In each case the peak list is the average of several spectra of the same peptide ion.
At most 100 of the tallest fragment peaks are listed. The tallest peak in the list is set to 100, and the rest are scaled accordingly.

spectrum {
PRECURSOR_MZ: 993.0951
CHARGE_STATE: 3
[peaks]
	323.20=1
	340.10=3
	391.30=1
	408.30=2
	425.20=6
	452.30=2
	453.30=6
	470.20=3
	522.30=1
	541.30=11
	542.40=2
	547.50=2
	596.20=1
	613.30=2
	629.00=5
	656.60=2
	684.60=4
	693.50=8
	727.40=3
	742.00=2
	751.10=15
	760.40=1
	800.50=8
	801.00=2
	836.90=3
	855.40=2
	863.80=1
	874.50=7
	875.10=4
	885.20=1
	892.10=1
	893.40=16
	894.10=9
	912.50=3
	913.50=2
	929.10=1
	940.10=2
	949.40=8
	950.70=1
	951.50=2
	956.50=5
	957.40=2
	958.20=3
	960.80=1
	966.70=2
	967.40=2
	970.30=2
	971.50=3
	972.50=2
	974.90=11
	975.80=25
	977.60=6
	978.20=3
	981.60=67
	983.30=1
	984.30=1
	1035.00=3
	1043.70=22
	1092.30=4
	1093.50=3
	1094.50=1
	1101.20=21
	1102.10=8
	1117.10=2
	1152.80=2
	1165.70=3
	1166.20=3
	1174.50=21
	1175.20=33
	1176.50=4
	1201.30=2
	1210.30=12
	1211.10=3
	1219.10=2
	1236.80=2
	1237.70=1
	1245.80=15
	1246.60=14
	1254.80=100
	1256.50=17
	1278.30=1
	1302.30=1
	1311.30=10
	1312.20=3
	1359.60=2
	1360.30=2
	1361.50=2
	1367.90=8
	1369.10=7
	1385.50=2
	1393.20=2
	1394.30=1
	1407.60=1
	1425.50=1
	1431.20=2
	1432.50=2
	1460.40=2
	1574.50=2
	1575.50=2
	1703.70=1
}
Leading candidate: QNNIC(+57.02)FDNWWVDEYHTQADHSAAR
Match confidence: 99%
PTMs: carbamidomethylation on C5; Formula: C129H177N39O42S; Monoisotopic mass: 2976.2634 Da; Backbone bonds with an ion: 14 of 23; Protein: Alpha-1-macroglobulin (A1m, Q63041); Residues: 426-449; Organism: Rattus norvegicus
Fragment assignments: 541.30 [y5]; 727.40 [y7]; 956.50 [y9]; 547.50 [y10++]; 1256.50 [y11]; 629.00 [y11++]; 1385.50 [y12]; 693.50 [y12++]; 751.10 [y13++]; 800.50 [y14++]; 893.40 [y15++]; 1043.70 [y17++]; 1101.20 [y18++]; 1254.80 [y20++]; 1311.30 [y21++]; 912.50 [y22+++]; 470.20 [b4]; 1219.10 [b19++]; 1245.80 [y20-H2O++]; 340.10 [b3-NH3]; 452.30 [b4-H2O]; 453.30 [b4-NH3]; 1361.50 [b10-NH3]; 1174.50 [y19++ or b9-H2O]; 542.40 [y5 M+1]; 957.40 [y9 M+1]

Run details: Organism: Rattus norvegicus. The spectra were recorded with CID fragmentation. MS2 resolution: low (0.5 m/z tolerance).